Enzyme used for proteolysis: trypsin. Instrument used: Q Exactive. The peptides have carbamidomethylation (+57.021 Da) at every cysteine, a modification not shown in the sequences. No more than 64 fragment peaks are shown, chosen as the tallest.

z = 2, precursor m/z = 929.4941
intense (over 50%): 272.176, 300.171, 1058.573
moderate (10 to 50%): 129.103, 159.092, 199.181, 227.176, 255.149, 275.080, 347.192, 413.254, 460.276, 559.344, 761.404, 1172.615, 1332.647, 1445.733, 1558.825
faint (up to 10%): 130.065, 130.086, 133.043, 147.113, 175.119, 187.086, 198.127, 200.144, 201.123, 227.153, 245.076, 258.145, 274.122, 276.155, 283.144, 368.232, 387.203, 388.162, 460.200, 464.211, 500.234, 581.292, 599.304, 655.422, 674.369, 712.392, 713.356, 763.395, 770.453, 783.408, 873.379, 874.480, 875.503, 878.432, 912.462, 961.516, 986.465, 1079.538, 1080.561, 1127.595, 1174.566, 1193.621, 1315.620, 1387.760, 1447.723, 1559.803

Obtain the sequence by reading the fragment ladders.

Charge 2+ and m/z 929.4941 put the neutral mass of the precursor at 1856.974 Da.

y series (read from the C-terminus; start 19.018, water plus a proton):
y1 147.113: +128.095 = K
y2 276.155: +129.042 = E
y3 347.192: +71.037 = A
y4 460.276: +113.084 = L/I
y5 559.344: +99.068 = V
y6 674.369: +115.025 = D
y7 761.404: +87.035 = S
y8 874.480: +113.076 = L/I
y9 961.516: +87.036 = S
y10 1058.573: +97.057 = P
y11 1172.615: +114.042 = N
y12 1332.647: +160.032 = C(+57.02)
y13 1445.733: +113.086 = L/I
y14 1558.825: +113.092 = L/I
Remaining mass between the last y ion and MH+: 299.16 = maybe L/I + W; order not shown

Take a proton (1.007) as the start and read the b series from the N-terminus:
b2 300.171: +299.164 = maybe L/I + W; order not shown
b3 413.254: +113.083 = L/I

That gives {299.164}LLCNPSLSDVLAEK; these steps do not settle the rest. Leu and Ile weigh the same, so both are written L.

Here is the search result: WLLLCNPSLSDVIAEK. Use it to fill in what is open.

299.164 = WL (calculated 299.163)
The peptide's calculated mass is 1856.971 Da.

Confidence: very high
Fragment assignments: {"y1": 147.113, "y2": 276.155, "y3": 347.192, "y4": 460.276, "y5": 559.344, "y6": 674.369, "y7": 761.404, "y8": 874.480, "y9": 961.516, "y10": 1058.573, "y11": 1172.615, "y12": 1332.647, "y13": 1445.733, "y14": 1558.825, "b2": 300.171, "b3": 413.254, "y1-18": 129.103, "y1-17": 130.086, "y2-18": 258.145, "y12-17": 1315.620, "b9-17": 1080.561, "a2": 272.176, "internal LL-28": 199.181, "internal SL": 201.123, "internal LL": 227.176, "internal LC": 274.122, "internal CN": 275.080, "internal LLC": 387.203, "internal LCN": 388.162, "internal PSLSD": 500.234, "internal PSLSDV": 599.304, "immonium C(cam)": 133.043, "immonium W": 159.092}